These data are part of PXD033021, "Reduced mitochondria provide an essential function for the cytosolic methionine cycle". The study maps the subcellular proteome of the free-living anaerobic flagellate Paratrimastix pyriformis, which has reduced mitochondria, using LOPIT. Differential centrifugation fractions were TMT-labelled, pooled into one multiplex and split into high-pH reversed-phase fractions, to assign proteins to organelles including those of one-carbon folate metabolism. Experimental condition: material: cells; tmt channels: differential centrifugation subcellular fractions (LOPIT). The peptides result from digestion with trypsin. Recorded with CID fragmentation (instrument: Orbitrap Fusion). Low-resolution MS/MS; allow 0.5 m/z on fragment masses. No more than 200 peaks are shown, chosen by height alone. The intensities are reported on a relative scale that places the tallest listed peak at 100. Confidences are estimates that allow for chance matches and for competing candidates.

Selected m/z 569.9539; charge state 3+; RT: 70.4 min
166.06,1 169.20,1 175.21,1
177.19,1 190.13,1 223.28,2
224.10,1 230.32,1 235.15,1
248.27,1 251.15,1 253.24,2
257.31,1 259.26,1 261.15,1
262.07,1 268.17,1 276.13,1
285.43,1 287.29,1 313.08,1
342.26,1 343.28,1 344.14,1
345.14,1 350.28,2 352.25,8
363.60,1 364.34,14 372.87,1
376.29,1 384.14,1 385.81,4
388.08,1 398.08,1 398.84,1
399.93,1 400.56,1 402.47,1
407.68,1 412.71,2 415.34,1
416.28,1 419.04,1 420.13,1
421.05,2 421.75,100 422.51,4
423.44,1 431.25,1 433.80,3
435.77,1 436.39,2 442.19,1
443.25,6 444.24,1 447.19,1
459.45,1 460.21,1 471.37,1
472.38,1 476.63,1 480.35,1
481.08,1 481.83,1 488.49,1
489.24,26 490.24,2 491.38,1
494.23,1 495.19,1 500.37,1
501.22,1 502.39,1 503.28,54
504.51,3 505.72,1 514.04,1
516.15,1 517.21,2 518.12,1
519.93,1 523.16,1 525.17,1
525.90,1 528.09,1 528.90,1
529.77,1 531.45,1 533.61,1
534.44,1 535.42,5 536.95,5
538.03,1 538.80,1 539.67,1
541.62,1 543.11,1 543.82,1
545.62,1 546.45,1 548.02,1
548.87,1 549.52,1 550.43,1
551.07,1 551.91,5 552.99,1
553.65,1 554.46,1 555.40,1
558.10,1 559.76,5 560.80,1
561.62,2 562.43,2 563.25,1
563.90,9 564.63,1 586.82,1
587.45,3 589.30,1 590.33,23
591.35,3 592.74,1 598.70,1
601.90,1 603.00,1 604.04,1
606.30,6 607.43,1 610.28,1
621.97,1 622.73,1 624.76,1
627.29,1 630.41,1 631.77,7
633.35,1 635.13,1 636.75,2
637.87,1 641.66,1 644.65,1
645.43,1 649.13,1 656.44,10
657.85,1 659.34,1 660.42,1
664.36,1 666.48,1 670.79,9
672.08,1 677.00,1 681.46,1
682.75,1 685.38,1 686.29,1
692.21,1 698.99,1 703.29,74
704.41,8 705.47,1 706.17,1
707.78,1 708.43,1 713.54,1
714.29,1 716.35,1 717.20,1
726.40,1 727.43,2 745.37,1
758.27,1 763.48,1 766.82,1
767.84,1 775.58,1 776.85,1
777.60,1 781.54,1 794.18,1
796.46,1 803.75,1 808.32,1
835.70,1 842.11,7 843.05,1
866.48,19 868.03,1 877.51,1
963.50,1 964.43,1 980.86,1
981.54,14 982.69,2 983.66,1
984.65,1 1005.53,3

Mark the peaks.
535.42 y_4, 606.30 y_5 +A, 703.29 y_6 +P, 352.25 y_6^2, 866.48 y_7 +Y, 433.80 y_7^2, 981.54 y_8 +D, 559.76 y_9^2 +H, 443.25 b_3 +[TMT6plex]-GGV, 590.33 b_4 +F, 364.34 b_5^2 +H, 421.75 b_6^2 +D, 1005.53 b_7 +Y, 503.28 b_7^2, 551.91 b_8^2 +P, 587.45 b_9^2 +A, 636.75 b_10^2 +V, 517.21 y_4-H2O, 563.90 p-H2O^3, 444.24 b_3 13C, 518.12 y_4-H2O 13C, 591.35 b_4 13C, 607.43 y_5 13C, 704.41 y_6 13C, 982.69 y_8 13C

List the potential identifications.
[TMT6plex]-GGVFHDYPAVC[Carbamidomethyl]TR (prob. 99%)

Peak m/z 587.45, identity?
m/z 587.45 is assigned as b_9^2, that is, the first 9 residues (GGVFHDYPA), charge 2+.